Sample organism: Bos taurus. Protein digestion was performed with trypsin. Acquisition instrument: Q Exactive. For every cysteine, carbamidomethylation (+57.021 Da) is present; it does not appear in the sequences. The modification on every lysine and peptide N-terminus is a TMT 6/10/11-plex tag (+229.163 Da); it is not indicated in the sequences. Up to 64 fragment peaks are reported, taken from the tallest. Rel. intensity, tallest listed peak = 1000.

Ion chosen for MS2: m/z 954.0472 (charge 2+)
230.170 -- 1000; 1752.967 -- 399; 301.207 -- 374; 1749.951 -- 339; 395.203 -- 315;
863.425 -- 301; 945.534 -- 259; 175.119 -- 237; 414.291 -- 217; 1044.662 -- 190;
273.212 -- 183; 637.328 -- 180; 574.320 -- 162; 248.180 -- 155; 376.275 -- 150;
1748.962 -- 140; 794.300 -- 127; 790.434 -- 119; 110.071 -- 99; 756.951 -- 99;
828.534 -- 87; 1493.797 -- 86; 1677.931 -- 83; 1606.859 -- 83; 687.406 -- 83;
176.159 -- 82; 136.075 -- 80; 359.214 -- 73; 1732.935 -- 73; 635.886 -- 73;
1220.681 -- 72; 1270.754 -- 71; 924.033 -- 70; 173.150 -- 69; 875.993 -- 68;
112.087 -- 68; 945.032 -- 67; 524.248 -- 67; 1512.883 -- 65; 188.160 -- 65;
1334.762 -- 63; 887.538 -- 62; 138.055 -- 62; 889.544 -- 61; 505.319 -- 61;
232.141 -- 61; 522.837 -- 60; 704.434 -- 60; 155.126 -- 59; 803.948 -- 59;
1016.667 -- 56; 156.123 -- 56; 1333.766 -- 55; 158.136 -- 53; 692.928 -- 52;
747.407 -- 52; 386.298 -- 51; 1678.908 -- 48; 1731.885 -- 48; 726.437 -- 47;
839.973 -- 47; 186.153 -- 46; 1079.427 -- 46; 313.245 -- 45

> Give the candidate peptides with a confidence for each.
ALCLKPEIEYGR
Confidence in the match: 99%
Alternatives: n/a

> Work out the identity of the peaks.
112.087	imm. R-NH3
136.075	imm. Y
175.119	y1
230.170	tag ion
232.141	y2
273.212	a1
301.207	b1
386.298	a2
395.203	y3
414.291	b2
524.248	y4
574.320	b3
635.886	b7 2+
637.328	y5
687.406	b4
747.407	y10 2+
756.951	b9 2+
803.948	y11 2+
863.425	y7
945.032	precursor-H2O 2+
945.534	precursor-NH3 2+
1016.667	a5
1044.662	b5
1220.681	y8
1270.754	b7
1333.766	y9
1334.762	y9 iso1
1493.797	y10
1512.883	b9

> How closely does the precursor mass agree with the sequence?
Computed m/z 954.0449, giving +2.4 ppm error.

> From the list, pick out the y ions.
y1, y2, y3, y4, y5, y7, y8, y9, y10 and y11.